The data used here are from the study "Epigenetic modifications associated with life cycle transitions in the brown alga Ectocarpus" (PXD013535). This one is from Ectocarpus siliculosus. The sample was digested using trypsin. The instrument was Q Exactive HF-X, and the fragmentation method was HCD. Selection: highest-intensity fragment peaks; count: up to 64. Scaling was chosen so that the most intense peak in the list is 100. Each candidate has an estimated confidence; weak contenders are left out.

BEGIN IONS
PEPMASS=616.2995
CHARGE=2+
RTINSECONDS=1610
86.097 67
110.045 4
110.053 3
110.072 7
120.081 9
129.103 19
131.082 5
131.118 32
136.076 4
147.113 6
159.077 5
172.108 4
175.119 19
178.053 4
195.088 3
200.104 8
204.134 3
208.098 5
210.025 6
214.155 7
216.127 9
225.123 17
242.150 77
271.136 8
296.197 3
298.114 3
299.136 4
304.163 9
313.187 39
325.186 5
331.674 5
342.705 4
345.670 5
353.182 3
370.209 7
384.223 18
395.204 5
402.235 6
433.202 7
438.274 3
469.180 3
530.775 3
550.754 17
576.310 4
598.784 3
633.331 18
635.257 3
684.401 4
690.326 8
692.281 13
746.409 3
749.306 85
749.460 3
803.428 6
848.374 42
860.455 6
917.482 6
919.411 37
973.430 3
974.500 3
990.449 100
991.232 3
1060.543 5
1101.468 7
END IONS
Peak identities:
y1 175.119
y2 304.163
y3 433.202
y5 635.257
y6 692.281
y7 749.306
y8 848.374
y9 919.411
y10 990.449
b2 242.150
b3 313.187
b4 384.223
y10-NH3 973.430
y11-H2O++ 550.754
b2-NH3 225.123
a2 214.155
internal-QA-CO 172.108
internal-QA 200.104
internal-QAAV 370.209
imm(L/I) 86.097
Assignment: IQAAVGGSDEER
Reliability: near certain
Modified residues: none
Chemical formula: C49H82N16O21
Calculated monoisotopic mass: 1230.5840 Da
Precursor error: +0.3 ppm
Matched intensity: 69%
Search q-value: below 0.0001
Protein: Soluble NSF Attachment Protein (SNAP) Receptor (SNARE) (SNR14, D8LE18)
Residues: 19-30
Precursor neutral mass: 1230.584 Da
Residues the ladder does not order: I1-Q2, S8-D9